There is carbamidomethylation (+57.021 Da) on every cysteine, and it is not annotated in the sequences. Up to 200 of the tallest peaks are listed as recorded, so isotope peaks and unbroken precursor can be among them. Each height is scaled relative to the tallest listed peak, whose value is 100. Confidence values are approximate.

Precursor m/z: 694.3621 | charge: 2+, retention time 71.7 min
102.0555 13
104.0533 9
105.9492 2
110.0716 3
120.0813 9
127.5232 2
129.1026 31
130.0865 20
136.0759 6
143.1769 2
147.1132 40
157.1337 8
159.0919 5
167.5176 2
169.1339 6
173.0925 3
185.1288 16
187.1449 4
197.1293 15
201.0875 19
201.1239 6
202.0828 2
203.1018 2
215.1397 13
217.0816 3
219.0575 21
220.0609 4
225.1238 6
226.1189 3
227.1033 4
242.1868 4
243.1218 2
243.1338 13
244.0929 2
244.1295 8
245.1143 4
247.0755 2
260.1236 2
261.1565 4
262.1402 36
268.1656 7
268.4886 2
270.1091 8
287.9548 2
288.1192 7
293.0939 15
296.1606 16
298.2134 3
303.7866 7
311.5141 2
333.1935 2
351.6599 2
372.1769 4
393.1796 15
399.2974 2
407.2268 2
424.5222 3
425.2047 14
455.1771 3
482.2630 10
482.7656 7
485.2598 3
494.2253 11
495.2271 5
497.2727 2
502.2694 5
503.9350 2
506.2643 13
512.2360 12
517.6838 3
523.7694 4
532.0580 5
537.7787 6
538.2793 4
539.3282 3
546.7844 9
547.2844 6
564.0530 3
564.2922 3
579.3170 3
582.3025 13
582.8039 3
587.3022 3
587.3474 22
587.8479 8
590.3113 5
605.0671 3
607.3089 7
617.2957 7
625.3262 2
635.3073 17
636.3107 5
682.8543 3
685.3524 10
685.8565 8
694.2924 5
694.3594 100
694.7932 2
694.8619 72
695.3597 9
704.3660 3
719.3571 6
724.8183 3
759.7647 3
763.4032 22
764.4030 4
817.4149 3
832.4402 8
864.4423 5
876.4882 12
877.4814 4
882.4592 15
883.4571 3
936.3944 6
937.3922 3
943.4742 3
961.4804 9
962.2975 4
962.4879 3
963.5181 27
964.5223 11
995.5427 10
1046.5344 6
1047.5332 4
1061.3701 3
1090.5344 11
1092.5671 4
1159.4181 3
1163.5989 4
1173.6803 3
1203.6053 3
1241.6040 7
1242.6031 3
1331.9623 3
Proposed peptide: (-17.03)-QLAESLKELMDK
Posterior probability: 0.99
PTMs: cyclisation to pyroglutamate on the N-terminus; Molecular formula: C60H102N14O21S; Mass error: +2.3 ppm; Source protein: Uncharacterized protein LOC116300603 (LOC116300603, A0A6P8ICM1); Location: 161-172; Neutral mass: 1386.710 Da
Assigned peaks:
  102.0555 imm(E)
  104.0533 imm(M)
  129.1026 y1-18
  130.0865 y1-17
  147.1132 y1
  157.1337 internal-LA-28
  173.0925 internal-AE-28
  185.1288 internal-LA
  197.1293 a2
  201.0875 internal-AE
  201.1239 internal-SL
  215.1397 internal-EL-28
  217.0816 internal-ES
  225.1238 b2
  242.1868 internal-LK
  243.1338 internal-EL
  244.1295 y2-18
  245.1143 y2-17
  247.0755 internal-MD
  262.1402 y2
  268.1656 a3
  270.1091 internal-AES-18
  288.1192 internal-AES
  296.1606 b3
  393.1796 y3
  425.2047 b4
  482.2630 y8^2
  482.7656 y8^2 iso1
  494.2253 b5-18
  495.2271 b5-18 iso1
  502.2694 internal-KELM
  506.2643 y4
  512.2360 b5
  537.7787 y9-18^2
  538.2793 y9-18^2 iso1
  546.7844 y9^2
  547.2844 y9^2 iso1
  582.3025 y10^2
  582.8039 y10^2 iso1
  607.3089 b6-18
  617.2957 y5-18
  625.3262 b6
  635.3073 y5
  636.3107 y5 iso1
  685.3524 prec-18^2
  685.8565 prec-18^2 iso1
  694.3594 prec^2
  694.8619 prec^2 iso1
  695.3597 prec^2 iso2
  763.4032 y6
  764.4030 y6 iso1
  864.4423 b8-18
  876.4882 y7
  882.4592 b8
  883.4571 b8 iso1
  963.5181 y8
  964.5223 y8 iso1
  995.5427 b9
  1092.5671 y9
  1163.5989 y10
  1241.6040 b11
  1242.6031 b11 iso1

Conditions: Organism: Actinia fragacea. Experimental condition: extract: SDT buffer protein extract, trypsin digest. The protease here was trypsin. Fragmentation was carried out by HCD, with Q Exactive HF as the instrument.